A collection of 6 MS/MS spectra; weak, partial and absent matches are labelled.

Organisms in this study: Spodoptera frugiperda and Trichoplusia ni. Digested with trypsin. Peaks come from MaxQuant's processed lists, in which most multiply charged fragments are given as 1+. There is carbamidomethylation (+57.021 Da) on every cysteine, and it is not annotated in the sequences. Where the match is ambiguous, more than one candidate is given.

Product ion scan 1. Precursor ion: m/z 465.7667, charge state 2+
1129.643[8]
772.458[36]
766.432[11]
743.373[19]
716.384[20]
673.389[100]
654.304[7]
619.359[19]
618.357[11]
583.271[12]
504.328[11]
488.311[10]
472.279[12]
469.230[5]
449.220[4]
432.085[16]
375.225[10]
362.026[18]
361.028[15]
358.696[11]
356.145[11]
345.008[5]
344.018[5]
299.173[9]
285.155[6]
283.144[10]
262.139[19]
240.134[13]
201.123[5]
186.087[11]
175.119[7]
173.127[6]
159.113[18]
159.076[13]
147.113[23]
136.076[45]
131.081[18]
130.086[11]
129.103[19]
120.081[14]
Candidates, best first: {"GTVGQLLDK": 0.95}
Peak assignments:
  129.10 y1-H2O
  130.09 y1-NH3
  131.08 a2
  147.11 y1
  159.08 b2
  173.13 TV-CO internal
  186.09 GQ internal
  201.12 TV internal
  240.13 b3-H2O
  262.14 y2
  285.16 VGQ internal
  299.17 GQL internal
  375.23 y3
  488.31 y4
  673.39 y6
  772.46 y7

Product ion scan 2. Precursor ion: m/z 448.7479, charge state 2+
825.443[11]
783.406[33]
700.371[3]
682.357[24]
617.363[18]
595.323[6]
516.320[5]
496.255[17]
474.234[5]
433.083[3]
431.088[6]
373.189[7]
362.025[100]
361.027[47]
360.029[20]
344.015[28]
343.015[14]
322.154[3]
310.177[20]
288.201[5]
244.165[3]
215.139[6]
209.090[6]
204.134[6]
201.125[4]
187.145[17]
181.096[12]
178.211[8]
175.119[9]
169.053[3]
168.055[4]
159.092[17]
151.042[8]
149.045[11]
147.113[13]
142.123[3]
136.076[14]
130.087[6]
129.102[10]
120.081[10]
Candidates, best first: {"ITSVWYK": 0.98}
Peak assignments:
  129.10 y1-H2O
  130.09 y1-NH3
  136.08 Y immonium
  147.11 y1
  159.09 W immonium
  187.15 a2
  215.14 b2
  310.18 y2
  373.19 SVW internal
  474.23 TSVW internal
  496.26 y3
  595.32 y4
  682.36 y5
  783.41 y6

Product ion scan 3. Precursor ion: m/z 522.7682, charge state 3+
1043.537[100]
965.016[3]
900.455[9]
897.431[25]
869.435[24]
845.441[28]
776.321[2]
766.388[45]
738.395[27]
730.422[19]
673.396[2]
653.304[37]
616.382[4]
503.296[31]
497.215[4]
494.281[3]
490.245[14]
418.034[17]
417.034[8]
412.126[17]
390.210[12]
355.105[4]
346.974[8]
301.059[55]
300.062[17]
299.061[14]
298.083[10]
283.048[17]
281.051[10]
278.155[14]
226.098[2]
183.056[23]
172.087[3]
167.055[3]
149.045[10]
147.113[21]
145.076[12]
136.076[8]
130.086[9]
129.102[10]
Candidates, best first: not identified

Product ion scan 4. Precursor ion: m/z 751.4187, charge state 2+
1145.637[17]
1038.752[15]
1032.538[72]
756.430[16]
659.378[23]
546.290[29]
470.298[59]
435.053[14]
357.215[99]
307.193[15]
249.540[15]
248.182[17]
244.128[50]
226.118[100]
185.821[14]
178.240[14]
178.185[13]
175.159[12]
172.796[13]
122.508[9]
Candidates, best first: unassigned

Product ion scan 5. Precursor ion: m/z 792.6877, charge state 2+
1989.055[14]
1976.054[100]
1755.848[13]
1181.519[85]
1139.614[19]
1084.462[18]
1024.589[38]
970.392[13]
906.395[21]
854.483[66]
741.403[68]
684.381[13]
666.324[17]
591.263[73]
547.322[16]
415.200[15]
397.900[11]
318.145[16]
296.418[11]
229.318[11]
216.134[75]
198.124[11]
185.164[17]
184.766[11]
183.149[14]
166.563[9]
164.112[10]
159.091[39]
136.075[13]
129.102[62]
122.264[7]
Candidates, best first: no confident match

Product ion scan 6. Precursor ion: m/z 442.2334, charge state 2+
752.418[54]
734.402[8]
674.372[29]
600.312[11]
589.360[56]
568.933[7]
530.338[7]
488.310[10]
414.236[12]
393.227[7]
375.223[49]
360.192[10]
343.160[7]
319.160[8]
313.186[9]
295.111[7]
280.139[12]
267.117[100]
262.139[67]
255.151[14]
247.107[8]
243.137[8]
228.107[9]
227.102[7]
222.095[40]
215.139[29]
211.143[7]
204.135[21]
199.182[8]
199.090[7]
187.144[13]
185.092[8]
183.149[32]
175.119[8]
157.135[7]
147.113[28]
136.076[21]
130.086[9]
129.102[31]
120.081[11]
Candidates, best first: {"MYTILDK": 0.95}
Peak assignments:
  129.10 y1-H2O
  130.09 y1-NH3
  136.08 Y immonium
  147.11 y1
  187.14 TI-CO internal
  215.14 TI internal
  262.14 y2
  267.12 a2
  295.11 b2
  375.22 y3
  488.31 y4
  589.36 y5
  734.40 y6-H2O
  752.42 y6